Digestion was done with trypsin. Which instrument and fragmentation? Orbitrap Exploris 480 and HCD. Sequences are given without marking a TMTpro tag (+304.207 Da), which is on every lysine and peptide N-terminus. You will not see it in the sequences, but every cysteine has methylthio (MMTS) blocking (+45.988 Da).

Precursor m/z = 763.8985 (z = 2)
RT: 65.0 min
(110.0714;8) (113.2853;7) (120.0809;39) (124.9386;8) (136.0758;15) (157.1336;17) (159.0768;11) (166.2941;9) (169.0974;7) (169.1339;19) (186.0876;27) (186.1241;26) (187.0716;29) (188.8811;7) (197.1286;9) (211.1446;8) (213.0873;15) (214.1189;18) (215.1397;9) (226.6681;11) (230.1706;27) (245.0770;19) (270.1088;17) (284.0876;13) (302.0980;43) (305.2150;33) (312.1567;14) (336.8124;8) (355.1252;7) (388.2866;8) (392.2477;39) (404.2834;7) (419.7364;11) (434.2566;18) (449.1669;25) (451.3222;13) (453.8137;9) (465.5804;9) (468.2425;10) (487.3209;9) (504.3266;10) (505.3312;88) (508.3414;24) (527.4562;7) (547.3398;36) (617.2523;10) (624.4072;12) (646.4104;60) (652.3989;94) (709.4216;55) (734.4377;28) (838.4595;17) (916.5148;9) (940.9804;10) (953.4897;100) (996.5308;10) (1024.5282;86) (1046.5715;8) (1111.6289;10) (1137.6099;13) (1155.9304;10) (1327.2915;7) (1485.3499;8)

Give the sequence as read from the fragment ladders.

The 2+ precursor ion, m/z 763.8985, has neutral mass 1525.782 Da.

In the b series, reading runs from the N-terminus and begins at a proton (1.007):
b1 392.2477: +391.2404 = S with the terminal +304.21
b2 505.3312: +113.0835 = L/I
b3 652.3989: +147.0677 = F
b4 709.4216: +57.0227 = G
b5 838.4595: +129.0379 = E
b6 953.4897: +115.0302 = D
b7 1024.5282: +71.0385 = A
b8 1137.6099: +113.0817 = L/I
Gap between the last b ion and the whole peptide (MH+, less water): 371.17 = a stretch of undetermined residues

Reading, N- to C-terminus: SLFGEDAL[371.17 Da] (unresolved stretches are given as masses). L stands for leucine or isoleucine, which have the same mass.

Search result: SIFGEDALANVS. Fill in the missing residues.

ANVS weighs 371.180, for the gap of 371.17.
Whole peptide: calculated 1525.795 Da, measured 1525.782.

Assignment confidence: near certain
What each peak is:
392.2477 b1
505.3312 b2
652.3989 b3
709.4216 b4
838.4595 b5
953.4897 b6
1024.5282 b7
1137.6099 b8
487.3209 b2-H2O
624.4072 a3
996.5308 a7
159.0768 internal-GE-CO
186.0876 internal-AN
186.1241 internal-NV-CO
187.0716 internal-GE
214.1189 internal-NV
245.0770 internal-ED
284.0876 internal-GED-H2O
302.0980 internal-GED
449.1669 internal-FGED
120.0809 F immonium
305.2150 tag ion